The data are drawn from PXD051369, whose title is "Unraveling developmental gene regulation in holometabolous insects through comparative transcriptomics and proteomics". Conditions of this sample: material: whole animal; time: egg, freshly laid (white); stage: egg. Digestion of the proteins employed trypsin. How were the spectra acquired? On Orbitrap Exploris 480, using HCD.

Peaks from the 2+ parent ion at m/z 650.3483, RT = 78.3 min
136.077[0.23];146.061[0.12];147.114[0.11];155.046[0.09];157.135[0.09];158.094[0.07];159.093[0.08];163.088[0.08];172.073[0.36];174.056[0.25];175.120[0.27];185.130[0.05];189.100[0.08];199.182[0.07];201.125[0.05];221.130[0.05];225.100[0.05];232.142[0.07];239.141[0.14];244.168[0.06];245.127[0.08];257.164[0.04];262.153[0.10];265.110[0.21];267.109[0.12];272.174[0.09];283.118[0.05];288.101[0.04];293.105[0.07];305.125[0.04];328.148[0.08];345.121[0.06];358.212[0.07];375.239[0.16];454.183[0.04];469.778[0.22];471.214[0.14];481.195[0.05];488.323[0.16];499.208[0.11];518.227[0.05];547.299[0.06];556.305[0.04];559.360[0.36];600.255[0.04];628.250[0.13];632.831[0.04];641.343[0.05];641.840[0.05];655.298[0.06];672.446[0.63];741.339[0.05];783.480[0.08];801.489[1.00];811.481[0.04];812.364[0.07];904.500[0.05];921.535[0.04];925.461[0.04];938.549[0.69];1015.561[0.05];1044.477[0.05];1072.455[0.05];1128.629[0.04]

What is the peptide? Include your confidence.
GNW[Trp->Kynurenin]HELAILSR
Chance of being right: 90%

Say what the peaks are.
155.046 -> b2-NH3; 157.135 -> internal LA-CO; 158.094 -> y1-NH3; 159.093 -> W immonium; 172.073 -> b2; 175.120 -> y1; 185.130 -> internal LA; 201.125 -> internal LS; 245.127 -> y2-NH3; 262.153 -> y2; 267.109 -> internal HE; 305.125 -> internal NW[Trp->Kynurenin]; 345.121 -> b3-NH3; 358.212 -> y3-NH3; 375.239 -> y3; 469.778 -> y8 2+; 471.214 -> a4; 481.195 -> b4-H2O; 488.323 -> y4; 499.208 -> b4; 556.305 -> y9-NH3 2+; 559.360 -> y5; 600.255 -> a5; 628.250 -> b5; 641.343 -> parent-H2O 2+; 641.840 -> parent-NH3 2+; 672.446 -> y6; 741.339 -> b6; 783.480 -> y7-H2O; 801.489 -> y7; 925.461 -> b8; 938.549 -> y8; 1128.629 -> y9